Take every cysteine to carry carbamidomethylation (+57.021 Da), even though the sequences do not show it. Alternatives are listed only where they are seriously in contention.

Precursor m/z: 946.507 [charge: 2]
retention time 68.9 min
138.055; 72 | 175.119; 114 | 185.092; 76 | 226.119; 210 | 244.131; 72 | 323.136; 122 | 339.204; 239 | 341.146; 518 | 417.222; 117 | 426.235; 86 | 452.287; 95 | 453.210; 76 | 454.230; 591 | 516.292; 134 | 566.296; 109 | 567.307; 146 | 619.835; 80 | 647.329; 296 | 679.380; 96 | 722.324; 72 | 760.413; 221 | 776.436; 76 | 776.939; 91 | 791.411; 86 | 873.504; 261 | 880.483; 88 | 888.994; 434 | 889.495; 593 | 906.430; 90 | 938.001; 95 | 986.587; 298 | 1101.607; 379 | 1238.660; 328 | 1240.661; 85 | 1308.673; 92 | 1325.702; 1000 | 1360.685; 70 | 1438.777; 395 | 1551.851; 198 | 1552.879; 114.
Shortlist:
  DPQLISHDILIMVNQR [99%]
PTMs: none; Molecular formula: C82H138N24O25S; Calculated monoisotopic mass: 1890.9986 Da; Bond coverage: 13 of 15
Fragment annotation: 175.119 = y1+ | 417.222 = y3+ | 516.292 = y4+ | 647.329 = y5+ | 760.413 = y6+ | 873.504 = y7+ | 986.587 = y8+ | 1101.607 = y9+ | 1238.660 = y10+ | 619.835 = y10++ | 1325.702 = y11+ | 1438.777 = y12+ | 1551.851 = y13+ | 776.436 = y13++ | 888.994 = y15++ | 341.146 = b3+ | 454.230 = b4+ | 567.307 = b5+ | 791.411 = b7+ | 906.430 = b8+ | 1308.673 = y11-NH3+ | 880.483 = y15-NH3++ | 323.136 = b3-H2O+ | 185.092 = a2+ | 426.235 = a4+ | 938.001 = parent-NH3++ | 226.119 = int PQ | 339.204 = int PQL | 452.287 = int PQLI | 453.210 = int ISHD | 776.939 = y13++ 13C | 889.495 = y15++ 13C

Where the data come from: Proteins were proteolysed with trypsin. For these spectra the fragmentation method was HCD.